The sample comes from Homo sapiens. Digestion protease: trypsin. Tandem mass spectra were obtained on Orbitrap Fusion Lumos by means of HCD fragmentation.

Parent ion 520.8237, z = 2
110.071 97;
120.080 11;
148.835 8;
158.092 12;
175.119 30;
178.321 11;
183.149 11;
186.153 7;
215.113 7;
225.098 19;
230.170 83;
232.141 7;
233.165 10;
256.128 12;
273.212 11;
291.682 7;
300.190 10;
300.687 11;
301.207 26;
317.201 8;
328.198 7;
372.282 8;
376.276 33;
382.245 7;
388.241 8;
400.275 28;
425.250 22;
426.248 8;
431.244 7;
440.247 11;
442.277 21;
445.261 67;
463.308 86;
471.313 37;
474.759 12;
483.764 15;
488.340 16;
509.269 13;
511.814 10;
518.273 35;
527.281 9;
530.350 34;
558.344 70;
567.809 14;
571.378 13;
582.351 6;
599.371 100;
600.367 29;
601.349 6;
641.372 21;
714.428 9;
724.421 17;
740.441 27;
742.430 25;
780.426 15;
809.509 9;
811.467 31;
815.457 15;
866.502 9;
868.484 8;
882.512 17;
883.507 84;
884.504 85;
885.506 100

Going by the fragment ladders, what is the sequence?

The neutral mass is 1039.633 Da for the 2+ precursor at m/z 520.8237.

y ladder (C-terminus first), start = water + proton (19.018):
y1 175.119: +156.101 = R
y2 232.141: +57.022 = G
y4 442.277: +210.136 = a gap that may be L/I + P (this step gives no order)
y6 641.372: +199.095 = a gap that may be A + Q (this step gives no order)
y7 740.441: +99.069 = V
Beyond the last y ion, up to the whole peptide (MH+): 300.20 = A with the terminal +229.16

From the N-terminus, the b series, with one proton (1.007) as its origin:
b1 301.207: +300.200 = A with the terminal +229.16
b2 400.275: +99.068 = V
b3 471.313: +71.038 = A
b4 599.371: +128.058 = Q
b6 809.509: +210.138 = a gap that may be L/I + P (this step gives no order)
Spacing between the final b ion and MH+ minus water: 213.12 = a gap that may be G + R, or N + V (this step gives no order)

Putting the steps together: (+229.16)-AVAQ{210.138}GR. This is not a full sequence.

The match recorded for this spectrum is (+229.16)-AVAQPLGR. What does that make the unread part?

PL weighs 210.137, for the gap of 210.138.
Total: 1039.634 Da calculated, 1039.633 Da from the precursor.

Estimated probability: 99%
Assigned peaks: 158.092 is y1-NH3+; 175.119 is y1+; 215.113 is y2-NH3+; 230.170 is tag ion; 232.141 is y2+; 273.212 is a1+; 301.207 is b1+; 328.198 is y3-NH3+; 372.282 is a2+; 400.275 is b2+; 425.250 is y4-NH3+; 442.277 is y4+; 471.313 is b3+; 511.814 is precursor-H2O++; 571.378 is a4+; 582.351 is b4-NH3+; 599.371 is b4+; 641.372 is y6+; 740.441 is y7+; 809.509 is b6+
Probable second peptide in the scan: (+229.16)-SAGLPSHSSVISQHSK(+229.16), charge 4, m/z 520.79; its peaks: 376.276 is y1+; 388.241 is b2+; 445.261 is b3+; 463.308 is y2+; 558.344 is b4+; 600.367 is y3+; 742.430 is b6+; 815.457 is y5+